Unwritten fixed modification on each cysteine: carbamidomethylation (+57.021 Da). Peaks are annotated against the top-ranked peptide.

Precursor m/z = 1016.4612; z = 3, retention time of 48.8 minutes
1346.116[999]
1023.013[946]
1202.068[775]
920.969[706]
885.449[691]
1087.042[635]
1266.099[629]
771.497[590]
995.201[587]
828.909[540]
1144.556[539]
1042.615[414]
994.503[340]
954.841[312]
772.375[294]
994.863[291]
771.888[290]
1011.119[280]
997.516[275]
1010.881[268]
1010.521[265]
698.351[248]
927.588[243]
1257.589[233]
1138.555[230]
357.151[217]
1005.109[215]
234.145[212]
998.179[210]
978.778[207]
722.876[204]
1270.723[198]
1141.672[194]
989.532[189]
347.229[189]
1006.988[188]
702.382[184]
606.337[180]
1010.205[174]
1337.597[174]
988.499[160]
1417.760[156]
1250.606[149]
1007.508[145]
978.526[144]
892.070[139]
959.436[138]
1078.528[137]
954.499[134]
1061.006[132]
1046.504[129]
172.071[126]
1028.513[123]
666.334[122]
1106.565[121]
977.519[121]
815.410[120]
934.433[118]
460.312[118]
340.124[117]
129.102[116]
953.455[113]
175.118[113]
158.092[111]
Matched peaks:
158.09	y1-NH3
172.07	b2
175.12	y1
340.12	b4-NH3
357.15	b4
606.34	y6
698.35	y12++
771.89	y13++
828.91	y14++
885.45	y15++
920.97	y16++
959.44	y25+++
978.53	y9
994.50	y17++
1023.01	y18++
1078.53	y19-NH3++
1087.04	y19++
1144.56	y20++
1202.07	y21++
1257.59	y22-NH3++
1266.10	y22++
1337.60	y23-NH3++
1346.12	y23++
First choice: NGGQCQDDQGFALNFTCRCLVGFVGAR, confident
Elemental formula: C127H195N41O41S3 | Precursor mass error: +0.7 ppm | Bond coverage: 16 of 26 | Precursor neutral mass: 3046.362 Da | Order taken from the database: N1-G2, G3-Q4, T16-R18, C19-V21, G22-A26

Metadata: Precursor fragmentation: HCD. The sample consists of synthetic peptides.